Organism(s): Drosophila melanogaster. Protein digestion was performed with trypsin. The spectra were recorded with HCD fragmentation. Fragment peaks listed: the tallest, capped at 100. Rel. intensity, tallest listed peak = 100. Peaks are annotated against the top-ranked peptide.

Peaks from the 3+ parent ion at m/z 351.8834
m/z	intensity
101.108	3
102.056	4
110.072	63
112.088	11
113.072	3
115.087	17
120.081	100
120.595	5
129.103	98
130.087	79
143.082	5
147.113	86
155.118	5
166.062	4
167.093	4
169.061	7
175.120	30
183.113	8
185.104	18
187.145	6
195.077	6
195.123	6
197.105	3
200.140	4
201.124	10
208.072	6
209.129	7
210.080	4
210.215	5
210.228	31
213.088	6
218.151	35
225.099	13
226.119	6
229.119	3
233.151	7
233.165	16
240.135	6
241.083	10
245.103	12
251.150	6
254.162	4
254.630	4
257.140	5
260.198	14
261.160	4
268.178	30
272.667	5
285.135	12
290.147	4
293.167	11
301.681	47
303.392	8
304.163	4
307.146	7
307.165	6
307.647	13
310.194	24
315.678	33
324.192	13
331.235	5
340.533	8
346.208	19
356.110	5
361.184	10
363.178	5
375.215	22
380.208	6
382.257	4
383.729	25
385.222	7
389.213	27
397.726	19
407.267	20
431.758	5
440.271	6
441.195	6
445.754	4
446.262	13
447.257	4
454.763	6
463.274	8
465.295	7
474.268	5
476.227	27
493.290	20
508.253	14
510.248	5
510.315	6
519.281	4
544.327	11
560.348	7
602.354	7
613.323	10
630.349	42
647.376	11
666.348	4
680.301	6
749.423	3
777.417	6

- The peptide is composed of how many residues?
  It has 8 residues.

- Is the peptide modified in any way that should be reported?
  Modifications to report: none.

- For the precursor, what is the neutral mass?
  M = (m/z − 1.00728) × 3 = 1052.628 Da.

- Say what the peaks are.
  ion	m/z
y1 +K	147.113
y2 +I	260.198
y3 +F	407.267
y4 +H	544.327
y4 2+	272.667
y6 2+ +PQ	385.222
y7 2+ +R	463.274
b3 +KRP	382.257
b4 +Q	510.315
b5 +H	647.376
b5 2+	324.192
b6 2+ +F	397.726
y1-H2O	129.103
y1-NH3	130.087
y7-NH3 2+	454.763
b2-NH3	268.178
b4-NH3	493.290
b5-NH3	630.349
b5-NH3 2+	315.678
b6-NH3	777.417
b6-NH3 2+	389.213
b7-NH3 2+	445.754
a1	101.108
precursor-NH3 3+	346.208
int. PQ	226.119
int. FI-CO	233.165
int. RP	254.162
int. HF-CO	257.140
int. FI	261.160
int. HF	285.135
int. PQH	363.178
int. PQHF	510.248
int. RPQH	519.281
imm(H)	110.072
imm(R-NH3)	112.088
imm(F)	120.081

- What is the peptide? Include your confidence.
  KRPQHFIK
Reliability: 99%

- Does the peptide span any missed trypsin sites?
  1 left uncut: after K1.

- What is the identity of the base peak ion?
  The identity of the m/z 120.081 peak is imm(F): the immonium ion of phenylalanine.